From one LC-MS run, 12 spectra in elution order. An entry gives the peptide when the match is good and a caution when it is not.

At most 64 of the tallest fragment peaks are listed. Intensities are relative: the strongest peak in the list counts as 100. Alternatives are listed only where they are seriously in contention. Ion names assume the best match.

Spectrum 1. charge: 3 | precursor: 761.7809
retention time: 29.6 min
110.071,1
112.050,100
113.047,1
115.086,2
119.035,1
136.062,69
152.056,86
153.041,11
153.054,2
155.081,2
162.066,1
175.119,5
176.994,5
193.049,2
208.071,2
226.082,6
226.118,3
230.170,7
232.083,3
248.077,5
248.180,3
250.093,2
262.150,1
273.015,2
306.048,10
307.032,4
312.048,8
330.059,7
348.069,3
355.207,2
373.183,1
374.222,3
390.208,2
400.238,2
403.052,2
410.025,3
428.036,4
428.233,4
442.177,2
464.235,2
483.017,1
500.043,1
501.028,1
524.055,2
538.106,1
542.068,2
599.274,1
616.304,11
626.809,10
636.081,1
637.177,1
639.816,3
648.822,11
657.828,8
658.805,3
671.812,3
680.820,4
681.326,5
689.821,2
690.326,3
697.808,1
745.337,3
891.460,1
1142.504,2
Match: not identified
Measured neutral mass: 2282.321 Da

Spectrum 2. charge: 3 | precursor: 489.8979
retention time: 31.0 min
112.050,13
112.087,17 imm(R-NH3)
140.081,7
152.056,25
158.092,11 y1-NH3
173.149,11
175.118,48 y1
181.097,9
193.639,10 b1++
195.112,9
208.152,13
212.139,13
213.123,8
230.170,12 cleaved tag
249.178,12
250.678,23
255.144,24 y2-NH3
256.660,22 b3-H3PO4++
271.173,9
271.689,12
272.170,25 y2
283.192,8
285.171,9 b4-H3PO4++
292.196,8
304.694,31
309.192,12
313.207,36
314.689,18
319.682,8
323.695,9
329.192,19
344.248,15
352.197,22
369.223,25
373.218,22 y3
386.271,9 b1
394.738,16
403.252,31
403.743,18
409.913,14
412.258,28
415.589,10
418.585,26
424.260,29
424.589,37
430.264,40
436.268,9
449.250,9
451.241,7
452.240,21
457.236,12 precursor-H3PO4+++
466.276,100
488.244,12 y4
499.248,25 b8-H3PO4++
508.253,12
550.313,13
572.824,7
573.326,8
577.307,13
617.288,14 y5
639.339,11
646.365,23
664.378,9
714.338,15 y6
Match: (+229.16)-RGS(+79.97)GSPEDTPR
Match confidence: 95%
Theoretical neutral mass: 1466.6718 Da | Cleavages seen: 7 of 10 | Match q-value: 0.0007 | Species: Homo sapiens | Measured neutral mass: 1466.672 Da | Order not fixed by the main ion series: G2-S5

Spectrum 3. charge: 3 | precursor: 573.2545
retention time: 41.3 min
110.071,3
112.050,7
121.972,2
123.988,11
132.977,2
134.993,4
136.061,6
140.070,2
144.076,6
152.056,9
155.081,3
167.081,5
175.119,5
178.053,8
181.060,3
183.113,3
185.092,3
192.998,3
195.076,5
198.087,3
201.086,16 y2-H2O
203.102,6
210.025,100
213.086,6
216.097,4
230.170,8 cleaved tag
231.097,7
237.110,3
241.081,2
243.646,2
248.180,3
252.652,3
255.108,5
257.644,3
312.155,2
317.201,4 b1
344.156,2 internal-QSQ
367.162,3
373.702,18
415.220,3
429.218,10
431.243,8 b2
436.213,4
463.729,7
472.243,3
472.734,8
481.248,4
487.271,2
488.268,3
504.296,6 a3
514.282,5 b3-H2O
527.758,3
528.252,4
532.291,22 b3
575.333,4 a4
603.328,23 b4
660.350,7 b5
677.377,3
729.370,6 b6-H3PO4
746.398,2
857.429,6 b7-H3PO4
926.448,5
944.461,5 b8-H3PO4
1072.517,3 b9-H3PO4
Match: (+229.16)-SNTAGS(+79.97)QSQVETEA
Match confidence: 95%
Theoretical neutral mass: 1716.7406 Da | Cleavages seen: 5 of 13 | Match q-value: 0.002 | Species: Homo sapiens | Measured neutral mass: 1716.742 Da | Order not fixed by the main ion series: S6-A14

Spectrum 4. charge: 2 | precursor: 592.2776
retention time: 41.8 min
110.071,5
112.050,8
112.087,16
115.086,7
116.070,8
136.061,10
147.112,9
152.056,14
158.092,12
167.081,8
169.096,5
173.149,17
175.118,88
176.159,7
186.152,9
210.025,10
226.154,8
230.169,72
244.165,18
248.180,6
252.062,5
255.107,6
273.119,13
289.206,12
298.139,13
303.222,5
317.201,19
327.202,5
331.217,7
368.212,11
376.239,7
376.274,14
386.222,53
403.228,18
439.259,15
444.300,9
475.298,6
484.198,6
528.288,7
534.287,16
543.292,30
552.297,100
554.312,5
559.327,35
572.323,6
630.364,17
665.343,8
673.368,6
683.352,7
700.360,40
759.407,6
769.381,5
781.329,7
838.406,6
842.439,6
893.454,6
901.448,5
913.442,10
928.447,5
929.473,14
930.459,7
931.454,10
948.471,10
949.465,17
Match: none found
Measured neutral mass: 1182.541 Da

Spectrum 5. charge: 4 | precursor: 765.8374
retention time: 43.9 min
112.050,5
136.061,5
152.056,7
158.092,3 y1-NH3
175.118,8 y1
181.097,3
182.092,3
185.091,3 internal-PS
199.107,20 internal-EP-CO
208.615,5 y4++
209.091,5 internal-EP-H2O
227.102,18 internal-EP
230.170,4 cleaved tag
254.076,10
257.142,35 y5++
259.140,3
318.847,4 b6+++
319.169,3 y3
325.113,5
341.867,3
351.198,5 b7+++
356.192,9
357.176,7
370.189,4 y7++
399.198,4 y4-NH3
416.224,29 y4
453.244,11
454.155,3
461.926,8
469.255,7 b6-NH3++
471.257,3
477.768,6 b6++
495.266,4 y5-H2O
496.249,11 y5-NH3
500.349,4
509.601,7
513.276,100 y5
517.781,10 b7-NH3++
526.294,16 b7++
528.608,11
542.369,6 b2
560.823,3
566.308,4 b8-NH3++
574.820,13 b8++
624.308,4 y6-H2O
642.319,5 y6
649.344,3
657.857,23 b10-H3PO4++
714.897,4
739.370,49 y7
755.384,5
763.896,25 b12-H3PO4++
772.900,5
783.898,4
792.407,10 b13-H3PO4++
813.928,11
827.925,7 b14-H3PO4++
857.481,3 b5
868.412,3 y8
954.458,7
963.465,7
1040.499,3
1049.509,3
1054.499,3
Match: (+229.16)-RREEGPPPPS(+79.97)PDGASS(+79.97)DAEPEPPSGR
Match confidence: 60%
Runners-up: (+229.16)-RREEGPPPPS(+79.97)PDGAS(+79.97)SDAEPEPPSGR 40%
These differ only in where the modification sits.
Species: Homo sapiens | Measured neutral mass: 3059.320 Da

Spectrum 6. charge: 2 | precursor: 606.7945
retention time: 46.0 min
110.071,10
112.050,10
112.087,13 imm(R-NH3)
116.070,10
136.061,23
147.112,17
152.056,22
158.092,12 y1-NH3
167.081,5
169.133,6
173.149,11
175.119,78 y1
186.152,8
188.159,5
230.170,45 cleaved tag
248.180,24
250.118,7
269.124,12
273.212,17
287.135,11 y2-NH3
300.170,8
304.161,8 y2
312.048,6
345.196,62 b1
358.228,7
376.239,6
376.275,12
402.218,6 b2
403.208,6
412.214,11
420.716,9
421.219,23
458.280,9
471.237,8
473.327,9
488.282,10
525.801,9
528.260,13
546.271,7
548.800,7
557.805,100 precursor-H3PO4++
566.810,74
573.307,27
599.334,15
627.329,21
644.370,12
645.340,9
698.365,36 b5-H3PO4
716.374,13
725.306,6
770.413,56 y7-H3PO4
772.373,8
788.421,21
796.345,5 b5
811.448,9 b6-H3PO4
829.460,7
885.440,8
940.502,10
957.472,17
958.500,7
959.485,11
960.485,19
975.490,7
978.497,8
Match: (+229.16)-DGINS(+79.97)LER
Match confidence: 80%
Runners-up: something unlisted 20%
Measured neutral mass: 1211.574 Da

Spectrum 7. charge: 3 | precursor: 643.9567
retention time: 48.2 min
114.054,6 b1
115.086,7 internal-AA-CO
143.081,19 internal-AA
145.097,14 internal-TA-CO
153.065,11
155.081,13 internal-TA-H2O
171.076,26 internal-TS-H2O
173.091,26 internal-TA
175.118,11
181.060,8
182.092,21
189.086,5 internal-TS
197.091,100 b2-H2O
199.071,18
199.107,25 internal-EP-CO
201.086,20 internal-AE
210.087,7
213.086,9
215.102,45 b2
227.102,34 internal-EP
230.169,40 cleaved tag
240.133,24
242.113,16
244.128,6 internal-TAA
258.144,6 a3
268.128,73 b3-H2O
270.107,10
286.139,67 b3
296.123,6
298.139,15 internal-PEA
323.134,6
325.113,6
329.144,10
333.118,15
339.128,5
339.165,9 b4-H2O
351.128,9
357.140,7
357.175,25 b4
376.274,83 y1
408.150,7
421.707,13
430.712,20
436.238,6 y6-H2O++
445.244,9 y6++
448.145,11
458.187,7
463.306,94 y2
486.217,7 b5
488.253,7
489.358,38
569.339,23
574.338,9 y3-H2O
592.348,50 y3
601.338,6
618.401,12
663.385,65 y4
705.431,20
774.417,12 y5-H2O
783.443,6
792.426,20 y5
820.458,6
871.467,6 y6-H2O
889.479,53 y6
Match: (+42.01)-ATAAETSAS(+79.97)EPEAESK(+229.16)
Match confidence: 35%
Runners-up: (+42.01)-ATAAETS(+79.97)ASEPEAESK(+229.16) 35%; (+42.01)-ATAAET(+79.97)SASEPEAESK(+229.16) 25%
These differ only in where the modification sits.
Species: Homo sapiens | Measured neutral mass: 1928.848 Da

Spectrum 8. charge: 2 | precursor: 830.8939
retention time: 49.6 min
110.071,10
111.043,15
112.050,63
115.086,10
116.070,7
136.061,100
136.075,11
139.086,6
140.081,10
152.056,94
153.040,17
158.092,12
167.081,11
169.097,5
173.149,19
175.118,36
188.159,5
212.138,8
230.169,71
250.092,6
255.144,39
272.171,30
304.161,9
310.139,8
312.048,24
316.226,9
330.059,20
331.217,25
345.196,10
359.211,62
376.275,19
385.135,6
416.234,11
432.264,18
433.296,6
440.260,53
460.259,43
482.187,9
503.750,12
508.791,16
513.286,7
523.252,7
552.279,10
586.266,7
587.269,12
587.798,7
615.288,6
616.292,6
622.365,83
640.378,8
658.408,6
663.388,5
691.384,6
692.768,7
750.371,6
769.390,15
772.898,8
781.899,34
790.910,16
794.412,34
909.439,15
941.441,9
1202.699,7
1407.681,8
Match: no confident match
Measured neutral mass: 1659.773 Da

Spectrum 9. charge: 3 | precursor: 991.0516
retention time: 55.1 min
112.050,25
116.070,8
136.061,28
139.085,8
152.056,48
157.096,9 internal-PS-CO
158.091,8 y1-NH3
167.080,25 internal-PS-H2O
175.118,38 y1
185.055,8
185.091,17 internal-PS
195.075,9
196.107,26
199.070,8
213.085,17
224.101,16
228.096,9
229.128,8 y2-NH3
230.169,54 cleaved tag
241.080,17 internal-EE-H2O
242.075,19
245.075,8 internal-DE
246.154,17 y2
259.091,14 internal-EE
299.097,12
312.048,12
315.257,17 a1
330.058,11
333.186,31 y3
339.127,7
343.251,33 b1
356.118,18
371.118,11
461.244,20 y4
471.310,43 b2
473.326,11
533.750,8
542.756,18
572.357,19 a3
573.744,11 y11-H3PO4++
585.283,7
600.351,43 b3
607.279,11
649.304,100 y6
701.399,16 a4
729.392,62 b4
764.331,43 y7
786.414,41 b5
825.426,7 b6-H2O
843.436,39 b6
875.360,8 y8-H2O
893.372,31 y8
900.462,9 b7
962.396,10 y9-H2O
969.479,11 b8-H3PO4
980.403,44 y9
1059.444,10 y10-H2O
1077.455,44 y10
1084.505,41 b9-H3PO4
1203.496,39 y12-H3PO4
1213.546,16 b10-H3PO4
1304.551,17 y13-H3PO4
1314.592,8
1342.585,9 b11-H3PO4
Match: (+229.16)-LQEEGGGS(+79.97)DEEETGS(+79.97)PSEDGMQSAR
Match confidence: 98%
Theoretical neutral mass: 2970.1314 Da | Cleavages seen: 16 of 24 | Species: Homo sapiens | Measured neutral mass: 2970.133 Da | Order not fixed by the main ion series: S8-S15, G20-M21

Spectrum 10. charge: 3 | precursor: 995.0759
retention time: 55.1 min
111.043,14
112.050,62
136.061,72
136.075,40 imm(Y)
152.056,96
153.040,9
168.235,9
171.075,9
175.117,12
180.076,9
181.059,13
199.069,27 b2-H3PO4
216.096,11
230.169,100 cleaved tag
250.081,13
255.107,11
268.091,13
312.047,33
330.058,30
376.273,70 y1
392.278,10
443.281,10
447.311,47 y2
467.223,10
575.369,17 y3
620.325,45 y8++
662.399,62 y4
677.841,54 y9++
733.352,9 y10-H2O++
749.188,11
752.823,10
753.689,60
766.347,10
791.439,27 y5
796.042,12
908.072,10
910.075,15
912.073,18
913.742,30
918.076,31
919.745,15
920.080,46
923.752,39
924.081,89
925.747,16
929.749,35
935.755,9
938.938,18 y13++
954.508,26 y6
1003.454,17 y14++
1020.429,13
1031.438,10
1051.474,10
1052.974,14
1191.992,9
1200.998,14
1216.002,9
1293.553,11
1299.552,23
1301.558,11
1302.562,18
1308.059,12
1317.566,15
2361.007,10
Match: (+42.01)-S(+79.97)SSSSS(+79.97)PRETYEEDREYESQAK(+229.16)
Match confidence: 15%
Runners-up: (+42.01)-SS(+79.97)SSSS(+79.97)PRETYEEDREYESQAK(+229.16) 10%; (+42.01)-SSSSS(+79.97)S(+79.97)PRETYEEDREYESQAK(+229.16) 10%; (+42.01)-S(+79.97)SS(+79.97)SSSPRETYEEDREYESQAK(+229.16) 10%; something unlisted 55%
These differ only in where the modification sits.
Measured neutral mass: 2982.206 Da

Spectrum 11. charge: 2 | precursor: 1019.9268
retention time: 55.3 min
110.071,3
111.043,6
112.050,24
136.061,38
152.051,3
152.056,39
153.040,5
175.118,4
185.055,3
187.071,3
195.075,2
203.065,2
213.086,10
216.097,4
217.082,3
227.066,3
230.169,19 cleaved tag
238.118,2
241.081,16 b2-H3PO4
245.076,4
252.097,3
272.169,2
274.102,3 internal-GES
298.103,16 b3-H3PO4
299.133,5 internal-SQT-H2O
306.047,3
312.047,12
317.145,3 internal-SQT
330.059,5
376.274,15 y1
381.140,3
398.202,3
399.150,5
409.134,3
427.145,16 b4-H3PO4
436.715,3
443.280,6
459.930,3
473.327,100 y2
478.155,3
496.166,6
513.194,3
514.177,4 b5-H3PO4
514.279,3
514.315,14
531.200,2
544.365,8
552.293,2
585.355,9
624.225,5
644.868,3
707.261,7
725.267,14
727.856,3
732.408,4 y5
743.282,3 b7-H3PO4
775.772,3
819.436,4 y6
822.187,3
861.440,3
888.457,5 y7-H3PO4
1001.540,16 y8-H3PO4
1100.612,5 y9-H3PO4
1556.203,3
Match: (+42.01)-S(+79.97)EGESQTVLS(+79.97)SGSDPK(+229.16)
Match confidence: 95%
Runners-up: (+42.01)-S(+79.97)EGESQTVLSS(+79.97)GSDPK(+229.16) 5%
These differ only in where the modification sits.
Theoretical neutral mass: 2037.8384 Da | Cleavages seen: 4 of 15 | Species: Homo sapiens | Measured neutral mass: 2037.839 Da | Order not fixed by the main ion series: S1-S10, G12-D14

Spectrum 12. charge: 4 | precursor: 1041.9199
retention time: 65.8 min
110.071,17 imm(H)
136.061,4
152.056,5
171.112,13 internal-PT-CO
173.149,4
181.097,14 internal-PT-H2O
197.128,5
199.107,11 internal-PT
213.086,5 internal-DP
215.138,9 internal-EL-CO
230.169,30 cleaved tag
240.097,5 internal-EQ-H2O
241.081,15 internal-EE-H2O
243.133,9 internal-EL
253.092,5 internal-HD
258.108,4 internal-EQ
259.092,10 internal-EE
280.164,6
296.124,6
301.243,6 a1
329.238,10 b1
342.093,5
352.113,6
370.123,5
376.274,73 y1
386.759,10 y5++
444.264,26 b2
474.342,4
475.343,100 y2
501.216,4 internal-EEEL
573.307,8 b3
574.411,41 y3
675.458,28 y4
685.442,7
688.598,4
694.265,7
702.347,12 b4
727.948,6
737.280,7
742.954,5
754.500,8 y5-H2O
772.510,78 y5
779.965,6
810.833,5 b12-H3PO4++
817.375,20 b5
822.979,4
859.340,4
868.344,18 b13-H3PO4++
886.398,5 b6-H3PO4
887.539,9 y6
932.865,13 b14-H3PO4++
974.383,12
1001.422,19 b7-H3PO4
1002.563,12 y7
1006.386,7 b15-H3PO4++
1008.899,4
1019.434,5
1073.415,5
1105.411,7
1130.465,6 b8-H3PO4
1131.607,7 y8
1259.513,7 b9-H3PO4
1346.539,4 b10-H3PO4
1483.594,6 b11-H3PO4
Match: (+229.16)-VDEEDS(+79.97)DEESHHDEM(+15.99)S(+79.97)EQEEELEDDPTVVK(+229.16)
Match confidence: 95%
Theoretical neutral mass: 4163.6493 Da | Cleavages seen: 13 of 29 | Species: Homo sapiens | Measured neutral mass: 4163.650 Da | Order not fixed by the main ion series: S6-L22

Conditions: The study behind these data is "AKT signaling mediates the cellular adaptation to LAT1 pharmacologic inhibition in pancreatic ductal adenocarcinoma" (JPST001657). The biological material was derived from Homo sapiens. The proteins had been digested by trypsin. Note that the instrument was Q Exactive.